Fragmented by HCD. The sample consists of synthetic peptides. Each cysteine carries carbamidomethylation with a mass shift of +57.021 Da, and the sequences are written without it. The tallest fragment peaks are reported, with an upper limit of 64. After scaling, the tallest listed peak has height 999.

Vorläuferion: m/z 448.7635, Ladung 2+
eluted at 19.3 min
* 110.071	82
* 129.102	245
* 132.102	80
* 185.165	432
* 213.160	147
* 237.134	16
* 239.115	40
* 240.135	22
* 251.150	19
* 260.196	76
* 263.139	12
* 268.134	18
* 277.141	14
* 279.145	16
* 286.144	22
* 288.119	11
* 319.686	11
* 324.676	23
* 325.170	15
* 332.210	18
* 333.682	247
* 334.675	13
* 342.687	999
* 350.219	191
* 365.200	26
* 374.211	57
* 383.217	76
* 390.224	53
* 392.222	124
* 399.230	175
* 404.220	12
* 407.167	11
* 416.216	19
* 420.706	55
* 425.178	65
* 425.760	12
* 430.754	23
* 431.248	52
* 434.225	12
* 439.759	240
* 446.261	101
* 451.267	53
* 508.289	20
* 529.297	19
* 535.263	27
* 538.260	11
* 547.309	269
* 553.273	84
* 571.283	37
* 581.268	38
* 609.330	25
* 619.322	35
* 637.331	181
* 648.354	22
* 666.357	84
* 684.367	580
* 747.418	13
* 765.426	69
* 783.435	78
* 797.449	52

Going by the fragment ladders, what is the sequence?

The precursor is at m/z 448.7635, its charge is 2+, and its neutral mass is 895.512 Da.

Start at 19.018 (water plus a proton) and follow the y series from the C-terminus:
y1 132.102: +113.084 = L/I
y2 260.196: +128.094 = K
y(n) 446.261: +186.065 = a mass that would fit W, or A + D, or E + G
y(n) 547.309: +101.048 = T
y(n) 684.367: +137.058 = H
y(n) 797.449: +113.082 = L/I
Subtracting the last y ion from MH+: 99.07 = V

With a proton (1.007) as the starting point, the b ladder from the N-terminus reads:
b2 213.160: +212.153 = a mass that would fit L/I + V
b3 350.219: +137.059 = H
b4 451.267: +101.048 = T
b5 508.289: +57.022 = G
b6 637.331: +129.042 = E
b7 765.426: +128.095 = K
Step from the last b ion to MH+ less water: 113.08 = L/I

The sequence assigned to this spectrum is VIHTGEKL, and its computed mass is 895.513 Da. Telling L from I takes more than these masses.

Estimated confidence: secure
Identified fragments: 110.071: H immonium; 132.102: y1; 185.165: a2; 213.160: b2; 239.115: int HT; 251.150: int IH; 260.196: y2; 288.119: int TGE; 332.210: b3-H2O; 333.682: y6-H2O²⁺; 342.687: y6²⁺; 350.219: b3; 374.211: b7-H2O²⁺; 383.217: b7²⁺; 390.224: y7-H2O²⁺; 399.230: y7²⁺; 416.216: int TGEK; 425.178: int HTGE; 439.759: p-H2O²⁺; 446.261: y4; 451.267: b4; 508.289: b5; 529.297: y5-H2O; 547.309: y5; 619.322: b6-H2O; 637.331: b6; 666.357: y6-H2O; 684.367: y6; 747.418: b7-H2O; 765.426: b7; 797.449: y7